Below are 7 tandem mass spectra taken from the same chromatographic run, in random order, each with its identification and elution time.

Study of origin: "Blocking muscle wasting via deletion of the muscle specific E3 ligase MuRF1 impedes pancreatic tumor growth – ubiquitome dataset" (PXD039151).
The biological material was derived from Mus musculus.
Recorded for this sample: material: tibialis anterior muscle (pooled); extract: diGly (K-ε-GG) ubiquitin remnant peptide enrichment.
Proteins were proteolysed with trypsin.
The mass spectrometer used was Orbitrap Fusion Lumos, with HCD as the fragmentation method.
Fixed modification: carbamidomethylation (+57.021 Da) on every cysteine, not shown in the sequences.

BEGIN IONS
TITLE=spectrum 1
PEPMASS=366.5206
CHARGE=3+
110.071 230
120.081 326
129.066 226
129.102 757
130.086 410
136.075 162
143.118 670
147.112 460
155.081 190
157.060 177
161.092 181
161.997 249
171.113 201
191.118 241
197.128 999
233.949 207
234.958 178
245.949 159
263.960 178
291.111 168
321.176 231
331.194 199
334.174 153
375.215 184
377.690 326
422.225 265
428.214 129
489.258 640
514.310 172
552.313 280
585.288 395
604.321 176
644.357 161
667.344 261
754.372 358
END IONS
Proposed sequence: ELTSDNKYK
P(correct): 0.99
Marked peaks:
* 129.102 = y1-H2O
* 130.086 = y1-NH3
* 136.075 = imm(Y)
* 147.112 = y1
* 334.174 = y5^2+
* 377.690 = y6^2+
* 428.214 = y7^2+
* 552.313 = y4
* 667.344 = y5
* 754.372 = y6
Retention time: 20.1 min

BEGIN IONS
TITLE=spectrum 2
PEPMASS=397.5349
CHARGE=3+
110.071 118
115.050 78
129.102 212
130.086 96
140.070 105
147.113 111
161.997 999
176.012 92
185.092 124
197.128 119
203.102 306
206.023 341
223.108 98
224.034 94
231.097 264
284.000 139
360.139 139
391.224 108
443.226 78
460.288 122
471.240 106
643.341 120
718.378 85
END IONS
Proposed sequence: TEELEEAK(gg)K
P(correct): 0.99
Marked peaks:
* 129.102 = y1-H2O
* 130.086 = y1-NH3
* 147.113 = y1
* 203.102 = a2
* 231.097 = b2
* 360.139 = b3
* 443.226 = int. EAK(gg)
* 460.288 = y3
* 718.378 = y5
Retention time: 22.4 min

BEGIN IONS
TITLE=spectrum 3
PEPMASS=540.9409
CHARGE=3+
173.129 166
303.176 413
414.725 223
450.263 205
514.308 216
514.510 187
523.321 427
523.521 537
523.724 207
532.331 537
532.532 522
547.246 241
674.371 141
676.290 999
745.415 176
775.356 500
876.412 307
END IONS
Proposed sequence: RFK(gg)QATVEEDQR
P(correct): 0.99
Marked peaks:
* 303.176 = y2
* 414.725 = b6-H2O^2+
* 547.246 = y4
* 674.371 = b4
* 676.290 = y5
* 745.415 = b5
* 775.356 = y6
* 876.412 = y7
Retention time: 23.8 min

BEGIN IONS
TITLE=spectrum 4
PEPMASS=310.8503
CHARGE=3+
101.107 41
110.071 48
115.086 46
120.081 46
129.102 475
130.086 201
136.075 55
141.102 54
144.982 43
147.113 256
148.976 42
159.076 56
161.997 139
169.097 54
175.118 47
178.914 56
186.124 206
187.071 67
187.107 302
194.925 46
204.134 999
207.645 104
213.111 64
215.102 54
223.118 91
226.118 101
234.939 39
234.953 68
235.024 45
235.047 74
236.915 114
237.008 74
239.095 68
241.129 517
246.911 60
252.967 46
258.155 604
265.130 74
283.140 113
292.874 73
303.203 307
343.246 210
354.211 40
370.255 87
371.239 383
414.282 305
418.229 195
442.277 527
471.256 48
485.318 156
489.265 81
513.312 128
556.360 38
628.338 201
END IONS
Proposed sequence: TRLAADVGK
P(correct): 0.99
Marked peaks:
* 101.107 = imm(K)
* 129.102 = y1-H2O
* 130.086 = y1-NH3
* 147.113 = y1
* 159.076 = int. AD-CO
* 186.124 = b3^2+
* 187.071 = int. AD
* 187.107 = y2-NH3
* 204.134 = y2
* 215.102 = int. DV
* 241.129 = b2-NH3
* 258.155 = b2
* 303.203 = y3
* 343.246 = a3
* 354.211 = b3-NH3
* 371.239 = b3
* 414.282 = a4
* 418.229 = y4
* 442.277 = b4
* 471.256 = y5-H2O
* 485.318 = a5
* 489.265 = y5
* 513.312 = b5
* 628.338 = b6
Retention time: 26.9 min

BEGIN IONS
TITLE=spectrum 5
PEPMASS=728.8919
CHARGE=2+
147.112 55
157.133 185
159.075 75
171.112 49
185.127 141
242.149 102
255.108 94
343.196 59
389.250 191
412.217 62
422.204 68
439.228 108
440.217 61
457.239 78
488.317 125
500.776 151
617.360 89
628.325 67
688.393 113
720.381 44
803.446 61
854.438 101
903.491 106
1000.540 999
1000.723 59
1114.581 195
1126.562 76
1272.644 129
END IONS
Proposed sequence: ALGTNPTNAEVK(gg)K
P(correct): 0.99
Marked peaks:
* 147.112 = y1
* 157.133 = a2
* 159.075 = int. GT
* 171.112 = int. LG
* 185.127 = b2
* 242.149 = b3
* 343.196 = b4
* 389.250 = y2
* 439.228 = b5-H2O
* 440.217 = b5-NH3
* 457.239 = b5
* 488.317 = y3
* 500.776 = y8^2+
* 617.360 = y4
* 688.393 = y5
* 720.381 = precursor-NH3^2+
* 903.491 = y7
* 1000.540 = y8
* 1114.581 = y9
* 1272.644 = y11
Retention time: 29.7 min

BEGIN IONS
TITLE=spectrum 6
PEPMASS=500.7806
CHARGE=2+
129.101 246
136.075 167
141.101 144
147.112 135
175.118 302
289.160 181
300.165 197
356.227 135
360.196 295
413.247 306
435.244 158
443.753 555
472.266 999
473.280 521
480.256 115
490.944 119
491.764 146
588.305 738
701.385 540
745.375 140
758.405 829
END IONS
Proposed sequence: K(gg)GIDLANR
P(correct): 0.99
Marked peaks:
* 175.118 = y1
* 289.160 = y2
* 300.165 = b2
* 360.196 = y3
* 413.247 = b3
* 473.280 = y4
* 588.305 = y5
* 701.385 = y6
* 758.405 = y7
Retention time: 31.3 min

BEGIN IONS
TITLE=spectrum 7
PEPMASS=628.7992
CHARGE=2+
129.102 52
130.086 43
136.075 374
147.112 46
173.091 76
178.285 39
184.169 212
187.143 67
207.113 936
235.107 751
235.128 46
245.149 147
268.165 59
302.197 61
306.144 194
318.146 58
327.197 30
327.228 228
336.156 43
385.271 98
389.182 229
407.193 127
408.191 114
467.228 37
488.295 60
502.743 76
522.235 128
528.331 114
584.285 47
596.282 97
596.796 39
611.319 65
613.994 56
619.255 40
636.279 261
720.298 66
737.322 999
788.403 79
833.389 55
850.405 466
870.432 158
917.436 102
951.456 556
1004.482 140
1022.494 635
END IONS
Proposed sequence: AYATITNNCTK
P(correct): 0.99
Marked peaks:
* 129.102 = y1-H2O
* 130.086 = y1-NH3
* 136.075 = imm(Y)
* 147.112 = y1
* 173.091 = int. AT
* 207.113 = a2
* 235.107 = b2
* 306.144 = b3
* 318.146 = int. YAT-H2O
* 336.156 = int. YAT
* 389.182 = b4-H2O
* 407.193 = b4
* 408.191 = y3
* 467.228 = y8-H2O^2+
* 502.743 = y9-H2O^2+
* 522.235 = y4
* 619.255 = y5-NH3
* 636.279 = y5
* 720.298 = y6-NH3
* 737.322 = y6
* 833.389 = y7-NH3
* 850.405 = y7
* 951.456 = y8
* 1004.482 = y9-H2O
* 1022.494 = y9
Retention time: 29.9 min